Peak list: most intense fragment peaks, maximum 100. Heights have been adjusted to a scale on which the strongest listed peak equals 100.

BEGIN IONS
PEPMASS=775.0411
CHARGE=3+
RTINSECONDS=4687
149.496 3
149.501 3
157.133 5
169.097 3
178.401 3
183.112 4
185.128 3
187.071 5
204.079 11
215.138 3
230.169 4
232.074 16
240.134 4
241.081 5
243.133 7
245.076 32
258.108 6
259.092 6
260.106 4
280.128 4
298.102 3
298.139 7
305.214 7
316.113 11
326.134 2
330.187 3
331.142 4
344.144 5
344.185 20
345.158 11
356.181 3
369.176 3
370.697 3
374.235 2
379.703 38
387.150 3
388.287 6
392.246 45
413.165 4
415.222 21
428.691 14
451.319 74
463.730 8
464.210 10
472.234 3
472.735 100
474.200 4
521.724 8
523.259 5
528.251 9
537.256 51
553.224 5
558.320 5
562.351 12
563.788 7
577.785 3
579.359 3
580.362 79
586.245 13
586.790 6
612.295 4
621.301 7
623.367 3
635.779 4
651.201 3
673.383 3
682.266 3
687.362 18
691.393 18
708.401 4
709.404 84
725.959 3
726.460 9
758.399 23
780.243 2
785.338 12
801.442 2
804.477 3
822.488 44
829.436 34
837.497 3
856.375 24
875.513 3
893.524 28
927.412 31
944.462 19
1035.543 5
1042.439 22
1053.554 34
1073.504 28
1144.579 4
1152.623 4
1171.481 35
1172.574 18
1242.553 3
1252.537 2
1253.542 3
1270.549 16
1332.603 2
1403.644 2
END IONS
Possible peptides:
1) (tmtpro)-SPS(ph)EAADEVC(cam)ALEEK(tmtpro) - 60%
2) (tmtpro)-S(ph)PSEAADEVC(cam)ALEEK(tmtpro) - 35%
These differ only in where the modification sits.
Matched peaks for the leading candidate: 451.32 [y1]; 580.36 [y2]; 709.40 [y3]; 822.49 [y4]; 893.52 [y5]; 1053.55 [y6]; 1152.62 [y7]; 392.25 [b1]; 785.34 [b4]; 856.38 [b5]; 927.41 [b6]; 1042.44 [b7]; 1171.48 [b8]; 1270.55 [b9]; 562.35 [y2-18]; 691.39 [y3-18]; 804.48 [y4-18]; 875.51 [y5-18]; 1035.54 [y6-18]; 558.32 [b3-98]; 687.36 [b4-98]; 758.40 [b5-98]; 829.44 [b6-98]; 944.46 [b7-98]; 1073.50 [b8-98]; 1172.57 [b9-98]; 1252.54 [b9-18]; 1332.60 [b10-98]; 1403.64 [b11-98]; 1242.55 [a9]; 157.13 [internal AL-28]; 185.13 [internal AL]; 187.07 [internal AD]; 204.08 [internal C(cam)A-28]; 215.14 [internal LE-28]; 232.07 [internal C(cam)A]; 241.08 [internal EE-18]; 243.13 [internal LE]; 245.08 [internal DE]; 258.11 [internal AAD]; 259.09 [internal EE]; 260.11 [internal VC(cam)]; 298.10 [internal ADE-18]; 316.11 [internal ADE]; 326.13 [internal DEV-18]; 331.14 [internal VC(cam)A]; 344.14 [internal DEV]; 345.16 [internal C(cam)AL]; 387.15 [internal EAAD]; 474.20 [internal C(cam)ALE]; 651.20 [internal PS(ph)EAAD]; 305.21 [whole tag]; 1253.54 [b9-18 M+1]

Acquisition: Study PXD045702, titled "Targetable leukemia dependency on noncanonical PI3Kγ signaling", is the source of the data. This one is from Homo sapiens. Sample conditions: extract: phosphopeptide enrichment (Fe-NTA). Proteolysis: trypsin. Spectra from Orbitrap Fusion Lumos, fragmentation method HCD.